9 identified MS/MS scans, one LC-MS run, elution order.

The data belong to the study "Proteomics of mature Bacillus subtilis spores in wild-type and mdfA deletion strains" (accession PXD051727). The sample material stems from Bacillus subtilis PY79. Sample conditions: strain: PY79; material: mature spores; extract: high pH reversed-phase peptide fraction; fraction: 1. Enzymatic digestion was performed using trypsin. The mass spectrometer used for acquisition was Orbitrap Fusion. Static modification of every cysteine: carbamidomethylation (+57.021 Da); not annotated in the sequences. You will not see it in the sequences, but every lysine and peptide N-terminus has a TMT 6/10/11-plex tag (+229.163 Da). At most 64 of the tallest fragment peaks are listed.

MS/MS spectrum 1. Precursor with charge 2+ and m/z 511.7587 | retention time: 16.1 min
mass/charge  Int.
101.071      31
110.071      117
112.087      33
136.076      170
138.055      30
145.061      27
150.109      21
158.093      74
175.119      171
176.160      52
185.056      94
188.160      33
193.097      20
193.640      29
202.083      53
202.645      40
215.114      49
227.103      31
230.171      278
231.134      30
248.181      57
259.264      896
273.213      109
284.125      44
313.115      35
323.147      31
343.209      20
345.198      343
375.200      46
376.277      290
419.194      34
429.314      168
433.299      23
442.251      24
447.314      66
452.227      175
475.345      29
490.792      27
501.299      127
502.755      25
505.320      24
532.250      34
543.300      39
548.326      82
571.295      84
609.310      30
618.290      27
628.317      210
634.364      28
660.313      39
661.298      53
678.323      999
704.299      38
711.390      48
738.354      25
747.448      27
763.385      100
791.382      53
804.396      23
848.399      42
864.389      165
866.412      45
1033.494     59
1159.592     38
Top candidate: DPEGYGR
Estimated confidence: very high
Share of listed intensity explained: 48%
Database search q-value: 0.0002
Labelled peaks:
175.119,y(1)
452.227,y(4)
678.323,y(6)
345.198,b(1)
442.251,b(2)
571.295,b(3)
628.317,b(4)
791.382,b(5)
848.399,b(6)
158.093,y(1)-NH3
215.114,y(2)-NH3
660.313,y(6)-H2O
661.298,y(6)-NH3
543.300,a(3)
763.385,a(5)
502.755,p-H2O 2+
227.103,internal PE
284.125,internal PEG
112.087,R-NH3 immonium
136.076,Y immonium
230.171,cleaved tag

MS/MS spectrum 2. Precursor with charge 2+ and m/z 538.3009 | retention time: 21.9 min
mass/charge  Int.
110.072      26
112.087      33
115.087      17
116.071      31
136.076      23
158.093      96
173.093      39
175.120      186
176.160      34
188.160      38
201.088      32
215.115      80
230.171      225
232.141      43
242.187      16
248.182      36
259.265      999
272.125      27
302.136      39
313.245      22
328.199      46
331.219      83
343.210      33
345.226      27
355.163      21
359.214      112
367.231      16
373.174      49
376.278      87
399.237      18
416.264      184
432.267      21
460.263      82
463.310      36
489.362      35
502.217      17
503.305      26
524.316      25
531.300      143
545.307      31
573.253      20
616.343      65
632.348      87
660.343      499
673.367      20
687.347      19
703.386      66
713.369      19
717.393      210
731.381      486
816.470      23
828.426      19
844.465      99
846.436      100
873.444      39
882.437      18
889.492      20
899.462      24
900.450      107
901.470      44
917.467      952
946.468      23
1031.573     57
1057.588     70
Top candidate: ETAEALGR
Estimated confidence: very high
Share of listed intensity explained: 51%
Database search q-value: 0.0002
Labelled peaks:
175.120,y(1)
232.141,y(2)
345.226,y(3)
416.264,y(4)
545.307,y(5)
616.343,y(6)
717.393,y(7)
359.214,b(1)
460.263,b(2)
531.300,b(3)
660.343,b(4)
731.381,b(5)
844.465,b(6)
158.093,y(1)-NH3
215.115,y(2)-NH3
328.199,y(3)-NH3
399.237,y(4)-NH3
713.369,b(5)-H2O
331.219,a(1)
432.267,a(2)
503.305,a(3)
632.348,a(4)
703.386,a(5)
816.470,a(6)
173.093,internal TA
201.088,internal AE
272.125,internal AEA
302.136,internal TAE
373.174,internal TAEA
112.087,R-NH3 immonium
230.171,cleaved tag

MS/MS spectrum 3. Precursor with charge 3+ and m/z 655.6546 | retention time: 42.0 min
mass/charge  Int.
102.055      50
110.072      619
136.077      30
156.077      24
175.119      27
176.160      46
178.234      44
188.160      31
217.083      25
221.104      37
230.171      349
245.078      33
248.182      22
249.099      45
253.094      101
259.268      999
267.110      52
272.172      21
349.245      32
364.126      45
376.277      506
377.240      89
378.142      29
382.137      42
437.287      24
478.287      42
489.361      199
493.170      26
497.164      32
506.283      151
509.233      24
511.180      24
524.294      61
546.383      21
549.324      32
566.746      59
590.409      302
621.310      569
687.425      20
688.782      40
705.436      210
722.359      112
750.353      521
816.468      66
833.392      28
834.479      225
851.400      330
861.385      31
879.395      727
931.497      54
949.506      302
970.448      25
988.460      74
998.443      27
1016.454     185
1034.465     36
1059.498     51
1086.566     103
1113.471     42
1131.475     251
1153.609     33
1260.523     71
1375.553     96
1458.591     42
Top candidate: FEDEEHDEDTIK
Estimated confidence: very high
Share of listed intensity explained: 79%
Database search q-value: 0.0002
Labelled peaks:
376.277,y(1)
489.361,y(2)
590.409,y(3)
705.436,y(4)
834.479,y(5)
949.506,y(6)
1086.566,y(7)
377.240,b(1)
506.283,b(2)
621.310,b(3)
750.353,b(4)
879.395,b(5)
1016.454,b(6)
1131.475,b(7)
1260.523,b(8)
1375.553,b(9)
687.425,y(4)-H2O
816.468,y(5)-H2O
931.497,y(6)-H2O
861.385,b(5)-H2O
998.443,b(6)-H2O
1113.471,b(7)-H2O
1458.591,b(10)-H2O
349.245,a(1)
478.287,a(2)
722.359,a(4)
851.400,a(5)
988.460,a(6)
217.083,internal DT
245.078,internal ED
249.099,internal EH-H2O
253.094,internal HD
267.110,internal EH
364.126,internal EHD-H2O
382.137,internal EHD
497.164,internal HDED
511.180,internal DEEH
102.055,E immonium
110.072,H immonium
230.171,cleaved tag

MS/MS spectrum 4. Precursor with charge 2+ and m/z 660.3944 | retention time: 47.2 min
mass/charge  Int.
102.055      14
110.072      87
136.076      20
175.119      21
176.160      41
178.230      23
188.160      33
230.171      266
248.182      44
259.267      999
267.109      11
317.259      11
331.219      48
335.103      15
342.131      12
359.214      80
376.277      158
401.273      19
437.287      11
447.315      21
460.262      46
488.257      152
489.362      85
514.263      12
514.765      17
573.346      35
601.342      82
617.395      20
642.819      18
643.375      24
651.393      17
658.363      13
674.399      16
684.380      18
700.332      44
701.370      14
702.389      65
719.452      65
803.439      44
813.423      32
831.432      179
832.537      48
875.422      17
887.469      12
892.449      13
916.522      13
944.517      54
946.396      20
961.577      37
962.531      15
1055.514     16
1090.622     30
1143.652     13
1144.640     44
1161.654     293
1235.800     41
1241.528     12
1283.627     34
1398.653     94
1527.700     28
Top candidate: EELTEIK
Estimated confidence: very high
Share of listed intensity explained: 41%
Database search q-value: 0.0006
Labelled peaks:
376.277,y(1)
489.362,y(2)
719.452,y(4)
832.537,y(5)
961.577,y(6)
359.214,b(1)
488.257,b(2)
601.342,b(3)
702.389,b(4)
831.432,b(5)
944.517,b(6)
684.380,b(4)-H2O
813.423,b(5)-H2O
331.219,a(1)
460.262,a(2)
573.346,a(3)
674.399,a(4)
803.439,a(5)
916.522,a(6)
651.393,p-H2O 2+
102.055,E immonium
230.171,cleaved tag

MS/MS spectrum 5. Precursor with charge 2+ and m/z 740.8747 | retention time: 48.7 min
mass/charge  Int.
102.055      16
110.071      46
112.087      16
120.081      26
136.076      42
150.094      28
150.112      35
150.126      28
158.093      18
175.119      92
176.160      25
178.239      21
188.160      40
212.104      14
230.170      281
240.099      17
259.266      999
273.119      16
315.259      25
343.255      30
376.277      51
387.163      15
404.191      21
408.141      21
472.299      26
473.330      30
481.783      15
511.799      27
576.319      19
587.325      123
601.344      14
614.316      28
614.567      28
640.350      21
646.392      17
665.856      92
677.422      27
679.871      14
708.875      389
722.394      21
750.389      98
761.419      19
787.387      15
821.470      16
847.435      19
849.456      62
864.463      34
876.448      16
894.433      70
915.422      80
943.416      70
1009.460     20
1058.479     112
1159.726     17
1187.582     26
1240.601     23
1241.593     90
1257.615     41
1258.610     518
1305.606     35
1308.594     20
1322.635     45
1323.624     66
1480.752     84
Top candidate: IEDYVVENDR
Estimated confidence: high
Share of listed intensity explained: 24%
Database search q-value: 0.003
Labelled peaks:
175.119,y(1)
404.191,y(3)
894.433,y(7)
1009.460,y(8)
343.255,b(1)
472.299,b(2)
587.325,b(3)
750.389,b(4)
849.456,b(5)
158.093,y(1)-NH3
273.119,y(2)-NH3
387.163,y(3)-NH3
315.259,a(1)
722.394,a(4)
1480.752,p
102.055,E immonium
112.087,R-NH3 immonium
136.076,Y immonium
230.170,cleaved tag

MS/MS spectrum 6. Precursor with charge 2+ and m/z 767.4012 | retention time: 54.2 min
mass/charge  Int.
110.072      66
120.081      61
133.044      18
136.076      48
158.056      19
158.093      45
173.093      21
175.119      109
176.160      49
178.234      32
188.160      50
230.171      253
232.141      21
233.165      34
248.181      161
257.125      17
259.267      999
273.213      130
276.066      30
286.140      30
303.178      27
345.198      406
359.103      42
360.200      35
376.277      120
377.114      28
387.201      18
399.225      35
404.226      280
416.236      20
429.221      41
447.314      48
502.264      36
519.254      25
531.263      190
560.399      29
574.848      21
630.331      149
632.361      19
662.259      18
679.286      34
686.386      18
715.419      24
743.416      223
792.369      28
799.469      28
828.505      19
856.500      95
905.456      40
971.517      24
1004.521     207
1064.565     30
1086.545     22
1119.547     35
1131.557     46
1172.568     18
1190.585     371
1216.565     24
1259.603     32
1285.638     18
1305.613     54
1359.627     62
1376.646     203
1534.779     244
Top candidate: NADVLICDTAGR
Estimated confidence: very high
Share of listed intensity explained: 30%
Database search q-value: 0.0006
Labelled peaks:
175.119,y(1)
232.141,y(2)
303.178,y(3)
404.226,y(4)
519.254,y(5)
679.286,y(6)
792.369,y(7)
905.456,y(8)
1004.521,y(9)
1119.547,y(10)
1190.585,y(11)
158.093,y(1)-NH3
387.201,y(4)-NH3
662.259,y(6)-NH3
1172.568,y(11)-H2O
1285.638,b(10)-NH3
286.140,internal ADV
359.103,internal CDT-H2O
377.114,internal CDT
399.225,internal ADVL
133.044,C(cam) immonium
230.171,cleaved tag

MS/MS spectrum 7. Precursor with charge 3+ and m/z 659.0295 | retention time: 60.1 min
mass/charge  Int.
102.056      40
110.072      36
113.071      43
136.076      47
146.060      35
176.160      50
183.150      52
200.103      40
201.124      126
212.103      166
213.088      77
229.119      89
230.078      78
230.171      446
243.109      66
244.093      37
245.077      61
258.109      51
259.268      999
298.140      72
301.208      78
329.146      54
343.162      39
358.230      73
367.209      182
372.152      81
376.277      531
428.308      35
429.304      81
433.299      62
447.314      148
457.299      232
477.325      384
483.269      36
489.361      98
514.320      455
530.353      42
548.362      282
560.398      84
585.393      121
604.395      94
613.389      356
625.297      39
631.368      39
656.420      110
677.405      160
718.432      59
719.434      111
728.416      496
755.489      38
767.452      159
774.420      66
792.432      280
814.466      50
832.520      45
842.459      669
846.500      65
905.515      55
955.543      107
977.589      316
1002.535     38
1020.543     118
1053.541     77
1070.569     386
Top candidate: AGVGVDNIDIDEATK
Estimated confidence: very high
Share of listed intensity explained: 63%
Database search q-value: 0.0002
Labelled peaks:
376.277,y(1)
477.325,y(2)
548.362,y(3)
677.405,y(4)
792.432,y(5)
905.515,y(6)
1020.543,y(7)
301.208,b(1)
358.230,b(2)
457.299,b(3)
514.320,b(4)
613.389,b(5)
728.416,b(6)
842.459,b(7)
955.543,b(8)
1070.569,b(9)
530.353,y(3)-H2O
774.420,y(5)-H2O
1002.535,y(7)-H2O
1053.541,b(9)-NH3
429.304,a(3)
585.393,a(5)
814.466,a(7)
201.124,internal ID-CO
229.119,internal ID
230.078,internal DN
245.077,internal DE
329.146,internal VDN
343.162,internal DNI
102.056,E immonium
230.171,cleaved tag

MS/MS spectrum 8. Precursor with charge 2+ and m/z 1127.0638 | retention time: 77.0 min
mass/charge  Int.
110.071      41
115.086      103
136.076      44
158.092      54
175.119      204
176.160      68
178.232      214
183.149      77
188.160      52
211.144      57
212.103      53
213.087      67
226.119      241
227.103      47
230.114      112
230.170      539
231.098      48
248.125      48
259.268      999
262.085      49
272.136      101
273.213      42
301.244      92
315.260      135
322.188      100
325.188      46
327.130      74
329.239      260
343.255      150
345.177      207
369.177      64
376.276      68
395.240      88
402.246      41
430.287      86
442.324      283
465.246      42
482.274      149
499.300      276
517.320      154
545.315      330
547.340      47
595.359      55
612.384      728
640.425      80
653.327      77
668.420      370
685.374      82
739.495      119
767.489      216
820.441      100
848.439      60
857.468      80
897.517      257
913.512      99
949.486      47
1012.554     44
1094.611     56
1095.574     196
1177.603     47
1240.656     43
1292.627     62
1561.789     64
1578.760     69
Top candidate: LSDM[Oxidation]GYTVEDLGDIPINR
Estimated confidence: very high
Share of listed intensity explained: 43%
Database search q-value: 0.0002
Labelled peaks:
175.119,y(1)
402.246,y(3)
499.300,y(4)
612.384,y(5)
897.517,y(8)
1012.554,y(9)
1240.656,y(11)
1561.789,y(14)
343.255,b(1)
430.287,b(2)
545.315,b(3)
158.092,y(1)-NH3
272.136,y(2)-NH3
482.274,y(4)-NH3
595.359,y(5)-NH3
685.374,b(5)-CH4SO
848.439,b(6)-CH4SO
949.486,b(7)-CH4SO
1177.603,b(9)-CH4SO
1292.627,b(10)-CH4SO
315.260,a(1)
517.320,a(3)
325.188,internal PIN
136.076,Y immonium
230.170,cleaved tag

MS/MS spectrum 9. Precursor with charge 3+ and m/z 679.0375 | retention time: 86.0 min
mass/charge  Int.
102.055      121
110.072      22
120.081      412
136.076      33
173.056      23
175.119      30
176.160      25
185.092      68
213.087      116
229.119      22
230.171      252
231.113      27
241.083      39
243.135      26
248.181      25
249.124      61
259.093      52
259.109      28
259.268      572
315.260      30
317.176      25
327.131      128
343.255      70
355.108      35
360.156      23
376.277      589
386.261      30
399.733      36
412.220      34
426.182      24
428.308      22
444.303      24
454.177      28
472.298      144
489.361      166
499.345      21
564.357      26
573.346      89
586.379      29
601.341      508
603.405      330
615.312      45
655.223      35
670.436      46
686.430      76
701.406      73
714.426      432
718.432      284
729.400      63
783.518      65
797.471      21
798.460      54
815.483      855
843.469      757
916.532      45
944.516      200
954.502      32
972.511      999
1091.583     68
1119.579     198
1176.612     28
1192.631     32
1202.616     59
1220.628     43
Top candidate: LEELEEFTPDNIK
Estimated confidence: very high
Share of listed intensity explained: 85%
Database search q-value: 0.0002
Labelled peaks:
376.277,y(1)
489.361,y(2)
603.405,y(3)
718.432,y(4)
815.483,y(5)
916.532,y(6)
343.255,b(1)
472.298,b(2)
601.341,b(3)
714.426,b(4)
843.469,b(5)
972.511,b(6)
1119.579,b(7)
1220.628,b(8)
586.379,y(3)-NH3
701.406,y(4)-NH3
797.471,y(5)-H2O
798.460,y(5)-NH3
399.733,y(5)-NH3 2+
954.502,b(6)-H2O
1202.616,b(8)-H2O
315.260,a(1)
444.303,a(2)
573.346,a(3)
686.430,a(4)
944.516,a(6)
1091.583,a(7)
1192.631,a(8)
185.092,internal PD-CO
213.087,internal PD
231.113,internal FT-H2O
241.083,internal EE-H2O
243.135,internal EL
249.124,internal FT
259.093,internal EE
327.131,internal PDN
102.055,E immonium
120.081,F immonium
230.171,cleaved tag